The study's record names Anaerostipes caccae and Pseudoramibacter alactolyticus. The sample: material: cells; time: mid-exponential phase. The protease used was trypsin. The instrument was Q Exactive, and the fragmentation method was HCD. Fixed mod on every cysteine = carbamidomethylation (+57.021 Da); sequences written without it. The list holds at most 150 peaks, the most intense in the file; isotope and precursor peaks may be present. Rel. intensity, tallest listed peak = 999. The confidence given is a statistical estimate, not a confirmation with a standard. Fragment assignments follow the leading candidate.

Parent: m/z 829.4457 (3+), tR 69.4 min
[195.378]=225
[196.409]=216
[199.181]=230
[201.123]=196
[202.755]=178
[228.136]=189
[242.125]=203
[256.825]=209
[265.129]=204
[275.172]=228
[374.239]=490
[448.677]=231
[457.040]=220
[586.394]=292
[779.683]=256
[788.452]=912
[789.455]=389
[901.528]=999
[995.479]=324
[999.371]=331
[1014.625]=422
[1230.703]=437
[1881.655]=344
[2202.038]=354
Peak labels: 275.172: y2 | 374.239: y3 | 586.394: y5 | 788.452: y7 | 901.528: y8 | 1014.625: y9 | 1230.703: y11 | 201.123: int. LS | 228.136: int. NL | 789.455: y7 13C
Sequences that fit:
#1 SNTNEQNKNLLSEILSDVIVQK, 0.90
Modified residues: none | Formula: C105H180N30O39 | Theoretical neutral mass: 2485.3024 Da | Mass error: +5.2 ppm | Matched intensity: 56% | Cleavages seen: 7 of 21 | Source protein: CRISPR-associated protein, Cmr3 family (cmr3, B0M906) | Protein positions: 331-352 | Species: Anaerostipes caccae | Stretches of unproven order: S1-L11, S12-E13, S16-D17, V18-I19, Q21-K22